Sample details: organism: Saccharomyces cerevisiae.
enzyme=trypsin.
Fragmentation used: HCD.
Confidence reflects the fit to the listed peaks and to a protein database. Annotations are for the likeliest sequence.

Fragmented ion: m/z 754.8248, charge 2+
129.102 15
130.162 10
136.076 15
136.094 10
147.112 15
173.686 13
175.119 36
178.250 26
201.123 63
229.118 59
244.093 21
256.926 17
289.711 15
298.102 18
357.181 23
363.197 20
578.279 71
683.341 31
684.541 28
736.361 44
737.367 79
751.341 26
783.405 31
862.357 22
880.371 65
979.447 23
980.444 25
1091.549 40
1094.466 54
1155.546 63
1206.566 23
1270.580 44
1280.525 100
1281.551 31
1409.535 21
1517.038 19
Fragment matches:
1280.525  y12+
880.371  y8+
201.123  a2+
229.118  b2+
1094.466  y10+
751.341  y7+
980.444  y9+ M+1
979.447  y9+
862.357  y8-H2O+
147.112  y1+
129.102  y1-H2O+
Peptide call: VEGEDVEMTDEGAK, very likely, 90%
PTMs: none; Calculated monoisotopic mass: 1507.6348 Da; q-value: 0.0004; Order not shown by the fragments: V1-E2, G3-E4, M8-A13